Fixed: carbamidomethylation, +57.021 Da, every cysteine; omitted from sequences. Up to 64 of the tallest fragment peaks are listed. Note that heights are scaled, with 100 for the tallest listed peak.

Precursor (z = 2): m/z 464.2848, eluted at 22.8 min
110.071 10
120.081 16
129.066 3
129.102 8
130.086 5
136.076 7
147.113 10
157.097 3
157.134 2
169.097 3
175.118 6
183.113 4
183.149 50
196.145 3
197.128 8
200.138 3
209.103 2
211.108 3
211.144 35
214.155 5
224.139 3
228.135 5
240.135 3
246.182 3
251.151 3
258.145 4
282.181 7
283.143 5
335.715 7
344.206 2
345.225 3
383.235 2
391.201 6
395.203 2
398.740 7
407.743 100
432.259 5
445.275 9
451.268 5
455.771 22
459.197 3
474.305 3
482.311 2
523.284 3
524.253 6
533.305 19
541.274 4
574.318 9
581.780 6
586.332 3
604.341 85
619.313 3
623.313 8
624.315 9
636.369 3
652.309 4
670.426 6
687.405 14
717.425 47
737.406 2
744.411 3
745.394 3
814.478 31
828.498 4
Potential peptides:
- IPIATSGIR [0.99]
Mods: none; Calculated mass: 926.5549 Da; Precursor mass error: +0.1 ppm; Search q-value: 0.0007; Observed mass: 926.555 Da; Order not shown by the fragments: G7-I8
Interpreted peaks: 407.743 [y8++]; 604.341 [y6+]; 183.149 [a2+]; 717.425 [y7+]; 211.144 [b2+]; 814.478 [y8+]; 455.771 [precursor-NH3++]; 533.305 [y5+]; 398.740 [y8-H2O++]; 282.181 [int PIA]; 175.118 [y1+]; 432.259 [y4+]; 586.332 [y6-H2O+]; 345.225 [y3+]
Apparently also in the isolation window: VSAPVVISR/2 at m/z 464.28, with 258.145 [b3+]; 474.305 [y4+]; 670.426 [y6+]; 828.498 [y8+]

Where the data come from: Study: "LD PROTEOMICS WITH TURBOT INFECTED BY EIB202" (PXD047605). This sample is of Scophthalmus maximus origin. Experimental condition: material: liver lipid droplets; time: 48 hours post-injection; treatment: PBS injection (control). Protease: trypsin. Instrument: Q Exactive HF; fragmentation: HCD.